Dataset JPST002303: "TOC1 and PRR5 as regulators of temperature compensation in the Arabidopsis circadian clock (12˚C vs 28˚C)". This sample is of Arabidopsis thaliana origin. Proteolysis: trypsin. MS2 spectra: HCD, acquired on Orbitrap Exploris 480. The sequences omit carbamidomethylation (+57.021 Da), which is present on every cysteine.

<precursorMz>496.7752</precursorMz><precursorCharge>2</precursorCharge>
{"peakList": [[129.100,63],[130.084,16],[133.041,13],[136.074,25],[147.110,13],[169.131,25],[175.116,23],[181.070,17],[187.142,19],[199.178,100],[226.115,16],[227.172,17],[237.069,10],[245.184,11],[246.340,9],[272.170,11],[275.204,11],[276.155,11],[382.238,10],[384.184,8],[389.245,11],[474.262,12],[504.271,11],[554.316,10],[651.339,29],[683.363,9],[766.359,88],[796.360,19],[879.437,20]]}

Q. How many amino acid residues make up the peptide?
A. 8 amino acid residues.

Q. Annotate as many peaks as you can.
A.
199.178: a2
766.359: y6
129.100: y1-H2O
651.339: y5
879.437: y7
227.172: b2
130.084: y1-NH3
147.110: y1
275.204: y2
389.245: y3
504.271: y4

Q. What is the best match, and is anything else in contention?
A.
* LIDFDNKK | 99%

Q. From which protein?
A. E3 ubiquitin-protein ligase UPL1 (UPL1, Q8GY23), residues 3293 to 3300 (shared; other genes: 9).

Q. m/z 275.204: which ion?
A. You are looking at y2 at m/z 275.204, which corresponds to the last 2 residues (KK), charge 1+.

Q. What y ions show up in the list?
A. y1, y2, y3, y4, y5, y6 and y7.

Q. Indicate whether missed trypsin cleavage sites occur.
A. Total missed: 1 (after K7).